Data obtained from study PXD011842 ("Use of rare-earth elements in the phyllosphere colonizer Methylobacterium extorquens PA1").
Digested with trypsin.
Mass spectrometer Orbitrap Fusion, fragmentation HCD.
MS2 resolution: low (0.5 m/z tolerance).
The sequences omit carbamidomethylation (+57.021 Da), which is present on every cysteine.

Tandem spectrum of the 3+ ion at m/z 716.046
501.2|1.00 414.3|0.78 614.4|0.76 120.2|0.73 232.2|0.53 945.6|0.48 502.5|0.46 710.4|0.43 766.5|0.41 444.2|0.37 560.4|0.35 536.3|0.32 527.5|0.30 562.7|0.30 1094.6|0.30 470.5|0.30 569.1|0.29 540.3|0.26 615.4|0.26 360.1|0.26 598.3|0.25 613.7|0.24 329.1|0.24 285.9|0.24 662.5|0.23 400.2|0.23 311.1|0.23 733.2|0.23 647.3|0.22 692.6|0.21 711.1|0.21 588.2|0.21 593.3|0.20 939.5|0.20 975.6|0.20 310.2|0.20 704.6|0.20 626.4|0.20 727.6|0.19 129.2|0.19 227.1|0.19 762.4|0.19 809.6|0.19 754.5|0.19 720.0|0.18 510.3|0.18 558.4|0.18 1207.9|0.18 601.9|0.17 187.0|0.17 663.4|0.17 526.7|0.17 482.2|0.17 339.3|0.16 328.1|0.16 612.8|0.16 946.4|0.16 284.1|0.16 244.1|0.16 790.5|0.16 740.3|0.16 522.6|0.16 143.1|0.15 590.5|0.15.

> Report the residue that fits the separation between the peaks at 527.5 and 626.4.
The difference is 98.9, which corresponds to valine (V), residue mass 99.1.

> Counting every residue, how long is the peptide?
Residue count: 21.

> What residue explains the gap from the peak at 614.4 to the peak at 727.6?
Gap 113.2: leucine or isoleucine (L/I), residue mass 113.1.

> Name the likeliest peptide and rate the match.
AGIDLGVYGVPETFIIGPDGR
Confidence: 0.99

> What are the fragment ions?
y2 +GR 232.2, y4 +PD 444.2, y5 +G 501.2, y6 +I 614.4, y7 +I 727.6, y9 +TF 975.6, b2 +AG 129.2, b6 527.5, b7 +V 626.4, b10 +YGV 945.6, b4-H2O 339.3, imm(F) 120.2, y6 isotope 615.4, b10 isotope 946.4

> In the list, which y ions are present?
y2, y4, y5, y6, y7 and y9.